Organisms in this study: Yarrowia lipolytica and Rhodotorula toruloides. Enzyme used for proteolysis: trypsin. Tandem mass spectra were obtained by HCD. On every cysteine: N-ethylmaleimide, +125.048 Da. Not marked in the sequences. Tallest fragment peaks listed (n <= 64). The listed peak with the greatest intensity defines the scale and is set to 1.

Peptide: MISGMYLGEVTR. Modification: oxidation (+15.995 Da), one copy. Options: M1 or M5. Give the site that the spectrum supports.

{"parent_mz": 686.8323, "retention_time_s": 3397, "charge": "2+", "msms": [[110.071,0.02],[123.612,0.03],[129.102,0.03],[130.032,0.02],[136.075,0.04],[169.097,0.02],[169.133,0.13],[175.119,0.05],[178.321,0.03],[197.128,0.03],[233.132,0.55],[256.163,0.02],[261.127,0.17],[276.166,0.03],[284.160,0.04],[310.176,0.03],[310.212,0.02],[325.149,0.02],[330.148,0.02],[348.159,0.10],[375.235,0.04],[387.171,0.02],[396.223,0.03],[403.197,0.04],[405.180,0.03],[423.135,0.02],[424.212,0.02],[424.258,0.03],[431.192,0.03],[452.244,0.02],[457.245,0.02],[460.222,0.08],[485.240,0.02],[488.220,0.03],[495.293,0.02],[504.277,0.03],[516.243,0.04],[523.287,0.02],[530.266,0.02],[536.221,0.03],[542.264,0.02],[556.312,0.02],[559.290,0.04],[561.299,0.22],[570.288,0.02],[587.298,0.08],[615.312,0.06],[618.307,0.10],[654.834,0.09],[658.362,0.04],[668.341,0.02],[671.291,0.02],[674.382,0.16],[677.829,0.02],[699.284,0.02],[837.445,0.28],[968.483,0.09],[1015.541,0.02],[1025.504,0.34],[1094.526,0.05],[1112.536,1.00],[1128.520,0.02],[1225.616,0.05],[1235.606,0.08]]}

M1 fits b2 at 261.127, y9 at 1025.504 and y10 at 1112.536; the alternative, M5, fails to. M1 is the site: M(+15.99)ISGMYLGEVTR.

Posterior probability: 99%
Fragment assignments:
m/z 136.08: Imm-Y
m/z 175.12: y1
m/z 197.13: b2-64
m/z 233.13: a2
m/z 261.13: b2
m/z 276.17: y2
m/z 284.16: b3-64
m/z 330.15: b3-18
m/z 348.16: b3
m/z 375.24: y3
m/z 387.17: b4-18
m/z 405.18: b4
m/z 504.28: y4
m/z 536.22: b5
m/z 561.30: y5
m/z 654.83: p-64(2+)
m/z 671.29: a6
m/z 674.38: y6
m/z 677.83: p-18(2+)
m/z 699.28: b6
m/z 837.45: y7
m/z 968.48: y8
m/z 1025.50: y9
m/z 1094.53: y10-18
m/z 1112.54: y10
m/z 1225.62: y11